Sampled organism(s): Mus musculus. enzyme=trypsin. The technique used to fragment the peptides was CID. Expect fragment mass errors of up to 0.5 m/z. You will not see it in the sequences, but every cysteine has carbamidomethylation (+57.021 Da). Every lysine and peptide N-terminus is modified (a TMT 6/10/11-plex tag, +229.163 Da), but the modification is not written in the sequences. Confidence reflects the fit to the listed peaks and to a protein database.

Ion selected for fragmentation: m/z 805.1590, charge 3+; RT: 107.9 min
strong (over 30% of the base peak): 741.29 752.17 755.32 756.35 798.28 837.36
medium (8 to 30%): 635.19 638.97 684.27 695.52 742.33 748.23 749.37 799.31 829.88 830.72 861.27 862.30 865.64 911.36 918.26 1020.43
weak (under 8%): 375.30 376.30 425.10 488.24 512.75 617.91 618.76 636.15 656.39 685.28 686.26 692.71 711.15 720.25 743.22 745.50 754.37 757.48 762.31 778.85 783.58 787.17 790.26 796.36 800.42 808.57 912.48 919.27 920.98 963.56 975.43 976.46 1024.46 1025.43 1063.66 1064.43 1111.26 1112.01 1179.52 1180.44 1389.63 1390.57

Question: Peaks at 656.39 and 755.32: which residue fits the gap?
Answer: The observed gap, 98.93, agrees with the residue mass of valine (V), 99.07.

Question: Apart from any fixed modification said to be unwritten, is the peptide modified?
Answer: The answer is no.

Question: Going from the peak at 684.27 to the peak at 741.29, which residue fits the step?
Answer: Measured gap 57.02 versus residue mass 57.02: a match to glycine (G).

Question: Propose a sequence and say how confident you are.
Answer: {"LTVLVPPDDPIILGGPVISLR": 0.99}

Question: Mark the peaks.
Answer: 488.24 = y4; 684.27 = y6; 741.29 = y7; 798.28 = y8; 911.36 = y9; 1024.46 = y10; 512.75 = y10^2+; 617.91 = y12^2+; 829.88 = y16^2+; 656.39 = b4; 755.32 = b5; 1179.52 = b9; 638.97 = b10^2+; 1389.63 = b11; 695.52 = b11^2+; 752.17 = b12^2+; 808.57 = b13^2+; 837.36 = b14^2+; 865.64 = b15^2+; 963.56 = b17^2+; 1020.43 = b18^2+; 1063.66 = b19^2+; 685.28 = y6 M+1; 742.33 = y7 M+1; 756.35 = b5 M+1; 799.31 = y8 M+1; 912.48 = y9 M+1; 1025.43 = y10 M+1; 1180.44 = b9 M+1

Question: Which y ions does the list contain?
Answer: y4, y6, y7, y8, y9, y10, y12 and y16.

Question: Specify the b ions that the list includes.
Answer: b4, b5, b9, b10, b11, b12, b13, b14, b15, b17, b18 and b19.